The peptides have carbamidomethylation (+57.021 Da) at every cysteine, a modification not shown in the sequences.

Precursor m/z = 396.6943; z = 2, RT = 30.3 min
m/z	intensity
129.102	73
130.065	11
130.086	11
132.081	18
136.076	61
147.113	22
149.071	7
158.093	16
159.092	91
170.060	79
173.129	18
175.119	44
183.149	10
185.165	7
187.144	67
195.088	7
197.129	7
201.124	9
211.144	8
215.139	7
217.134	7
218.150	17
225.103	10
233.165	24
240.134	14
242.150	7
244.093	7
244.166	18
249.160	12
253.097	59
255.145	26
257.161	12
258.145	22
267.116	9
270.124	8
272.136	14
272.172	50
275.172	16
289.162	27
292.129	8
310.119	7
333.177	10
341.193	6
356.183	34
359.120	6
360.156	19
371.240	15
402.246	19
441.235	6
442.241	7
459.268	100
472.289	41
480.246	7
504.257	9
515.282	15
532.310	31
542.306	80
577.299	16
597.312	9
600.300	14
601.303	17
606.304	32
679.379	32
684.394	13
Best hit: WM(ox)GLGGR
Conf.: almost certain
Other contenders: none found
Mods: oxidation on M2
Precursor error: -1.0 ppm
From protein: Aldehyde ferredoxin oxidoreductase (aor, A0AA86AMM1)
Residues: 24-30
Taxon: Sulfurospirillum multivorans
Observed mass: 791.374 Da
Assigned peaks: 158.093 -> y1-17, 159.092 -> immonium W, 175.119 -> y1, 270.124 -> b2-64, 272.136 -> y3-17, 289.162 -> y3, 402.246 -> y4, 442.241 -> y5-17, 459.268 -> y5, 542.306 -> y6-64, 606.304 -> y6

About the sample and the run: Species in the dataset: Sulfurospirillum multivorans and Sulfurospirillum cavolei NBRC 109482. Proteomics of Sulfurospirillum multivorans and Sulfurospirillum cavolei to study fermentative hydrogen production. Cells were grown on pyruvate alone (fermentation) or pyruvate with fumarate as electron acceptor (respiration), and their proteomes were compared to identify the hydrogenase and enzymes involved in fermentation. Digestion enzyme: trypsin. Instrument = Orbitrap Fusion; fragmentation = HCD.